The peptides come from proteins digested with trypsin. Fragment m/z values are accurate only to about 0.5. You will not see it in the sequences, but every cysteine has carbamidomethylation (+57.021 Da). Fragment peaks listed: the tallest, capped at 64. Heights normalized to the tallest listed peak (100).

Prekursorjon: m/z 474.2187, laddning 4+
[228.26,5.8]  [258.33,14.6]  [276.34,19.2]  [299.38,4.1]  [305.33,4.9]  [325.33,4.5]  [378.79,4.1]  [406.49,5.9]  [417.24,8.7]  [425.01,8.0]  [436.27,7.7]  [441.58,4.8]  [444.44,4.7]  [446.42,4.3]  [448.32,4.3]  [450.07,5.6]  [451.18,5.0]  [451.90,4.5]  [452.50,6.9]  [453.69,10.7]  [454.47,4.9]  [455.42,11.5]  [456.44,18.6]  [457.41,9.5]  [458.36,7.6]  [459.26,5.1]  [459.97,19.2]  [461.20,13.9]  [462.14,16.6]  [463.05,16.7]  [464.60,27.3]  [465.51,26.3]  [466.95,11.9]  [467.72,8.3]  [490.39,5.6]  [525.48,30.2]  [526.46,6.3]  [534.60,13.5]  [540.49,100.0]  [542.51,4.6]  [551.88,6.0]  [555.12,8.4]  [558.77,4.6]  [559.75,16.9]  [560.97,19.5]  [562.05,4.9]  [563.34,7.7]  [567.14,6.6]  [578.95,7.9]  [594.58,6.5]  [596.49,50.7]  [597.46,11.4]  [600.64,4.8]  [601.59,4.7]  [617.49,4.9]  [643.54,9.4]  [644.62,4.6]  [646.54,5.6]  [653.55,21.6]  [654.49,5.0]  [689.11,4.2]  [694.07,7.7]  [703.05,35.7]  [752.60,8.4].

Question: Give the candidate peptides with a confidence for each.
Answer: LKHDDSDNAHDGVVDEK - near certain

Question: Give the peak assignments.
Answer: 276.34 -> y2 +EK | 643.54 -> y12^2+ | 653.55 -> b12^2+ | 703.05 -> b13^2+ +V | 752.60 -> b14^2+ +V | 540.49 -> b15^3+ +D

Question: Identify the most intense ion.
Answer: Peak m/z 540.49 -> b15^3+: the first 15 residues (LKHDDSDNAHDGVVD), charge 3+.

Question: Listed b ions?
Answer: b12, b13, b14 and b15.